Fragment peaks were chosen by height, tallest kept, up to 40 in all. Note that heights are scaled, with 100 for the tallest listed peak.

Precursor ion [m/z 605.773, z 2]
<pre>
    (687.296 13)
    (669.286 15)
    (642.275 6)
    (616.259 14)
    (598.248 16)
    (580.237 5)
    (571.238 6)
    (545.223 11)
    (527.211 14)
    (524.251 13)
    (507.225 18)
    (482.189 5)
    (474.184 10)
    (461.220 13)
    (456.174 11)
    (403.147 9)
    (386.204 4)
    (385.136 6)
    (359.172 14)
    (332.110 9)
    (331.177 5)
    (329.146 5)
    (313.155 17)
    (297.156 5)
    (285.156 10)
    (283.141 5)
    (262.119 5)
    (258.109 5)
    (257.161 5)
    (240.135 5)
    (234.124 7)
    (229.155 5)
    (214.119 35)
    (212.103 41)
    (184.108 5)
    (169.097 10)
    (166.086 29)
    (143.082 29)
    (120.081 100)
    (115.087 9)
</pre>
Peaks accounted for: 166.086 (y1), 313.155 (y2), 524.251 (y4), 143.082 (b2), 214.119 (b3), 285.156 (b4), 386.204 (b5), 616.259 (b7), 687.296 (b8), 507.225 (y4-NH3), 598.248 (b7-H2O), 669.286 (b8-H2O), 115.087 (a2), 257.161 (a4), 169.097 (internal AP), 184.108 (internal PN-CO), 212.103 (internal PN), 234.124 (internal NF-CO), 262.119 (internal NF), 283.141 (internal APN), 332.110 (internal TDD), 359.172 (internal PNF), 403.147 (internal ATDD), 120.081 (imm. F)
Candidates, best first: {"AAAATDDAPNFF": "99%"}
Formula: C54H75N13O19
Calculated monoisotopic mass: 1209.5302 Da
Intensity explained: 79%
Backbone bonds with an ion: 8 of 11
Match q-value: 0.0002
Protein match: ATP synthase F(0) complex subunit B2, mitochondrial (asb-2, Q19126)
Residues: 30-41
Organism: Caenorhabditis elegans
Termini: one end was not made by the enzyme
Order not fixed by the main ion series: P9-N10

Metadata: Source organism: Caenorhabditis elegans. Sample details: strain: syp-4::ha(ie29); gfp::cosa-1(meIs8); genotype: HA-tagged SYP-4, GFP-tagged COSA-1; material: meiotic nuclei from germline; time: young adult (48 hours after L1); medium: peptone-enriched nematode growth medium with E. coli OP50; treatment: bait: anti-HA antibody (SYP-4::HA); extract: anti-HA immunoprecipitation, in-gel digestion. Peptides were generated by digestion with chymotrypsin.